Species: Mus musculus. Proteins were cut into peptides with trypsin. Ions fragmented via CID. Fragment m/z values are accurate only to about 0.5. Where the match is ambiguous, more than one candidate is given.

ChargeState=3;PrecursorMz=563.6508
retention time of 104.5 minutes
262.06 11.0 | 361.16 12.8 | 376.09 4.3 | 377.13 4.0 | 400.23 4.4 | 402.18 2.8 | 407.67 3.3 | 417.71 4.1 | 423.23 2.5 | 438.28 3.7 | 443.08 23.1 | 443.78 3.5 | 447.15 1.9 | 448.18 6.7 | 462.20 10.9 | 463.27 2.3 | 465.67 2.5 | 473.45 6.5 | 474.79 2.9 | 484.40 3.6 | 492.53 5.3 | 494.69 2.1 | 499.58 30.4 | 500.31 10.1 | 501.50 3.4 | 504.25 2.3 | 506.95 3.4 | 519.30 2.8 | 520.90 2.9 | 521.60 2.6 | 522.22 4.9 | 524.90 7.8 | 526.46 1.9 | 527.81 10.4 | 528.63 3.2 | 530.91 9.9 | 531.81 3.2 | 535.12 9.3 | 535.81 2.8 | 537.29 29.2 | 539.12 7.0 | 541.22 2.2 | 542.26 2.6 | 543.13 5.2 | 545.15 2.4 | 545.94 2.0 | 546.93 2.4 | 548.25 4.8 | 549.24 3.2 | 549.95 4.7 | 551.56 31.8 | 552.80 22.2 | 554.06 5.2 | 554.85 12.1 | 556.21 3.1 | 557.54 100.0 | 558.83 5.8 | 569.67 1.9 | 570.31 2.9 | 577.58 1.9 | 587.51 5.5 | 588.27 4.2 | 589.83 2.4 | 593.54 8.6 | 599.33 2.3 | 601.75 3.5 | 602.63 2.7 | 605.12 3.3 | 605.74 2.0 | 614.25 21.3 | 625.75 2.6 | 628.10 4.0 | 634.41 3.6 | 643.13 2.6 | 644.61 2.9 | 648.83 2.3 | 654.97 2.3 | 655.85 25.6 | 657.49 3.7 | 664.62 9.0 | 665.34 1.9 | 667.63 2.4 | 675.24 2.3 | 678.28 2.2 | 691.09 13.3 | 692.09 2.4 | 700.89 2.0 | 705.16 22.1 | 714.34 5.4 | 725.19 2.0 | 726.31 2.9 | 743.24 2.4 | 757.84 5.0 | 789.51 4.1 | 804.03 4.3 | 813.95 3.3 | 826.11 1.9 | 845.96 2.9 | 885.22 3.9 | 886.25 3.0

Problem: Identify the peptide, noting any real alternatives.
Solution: [TMT6plex]-VDALGEALQTTVSR
Posterior probability: 99%

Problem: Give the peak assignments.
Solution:
mz,ion
262.06,y2
361.16,y3
443.08,b7++
462.20,y4
463.27,y4 M+1
499.58,b8++
554.85,b9-H2O++
557.54,parent-H2O+++
614.25,b10++ or y12-H2O++
655.85,b11-H2O++
664.62,b11++
691.09,y6
692.09,y6 M+1

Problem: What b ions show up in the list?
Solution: b7, b8 and b11.

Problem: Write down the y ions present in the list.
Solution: y2, y3, y4 and y6.

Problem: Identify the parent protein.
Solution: Ubiquitin-associated and SH3 domain-containing protein B (Ubash3b, Q8BGG7), residues 129 to 142.

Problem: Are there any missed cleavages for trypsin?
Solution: No missed cleavages.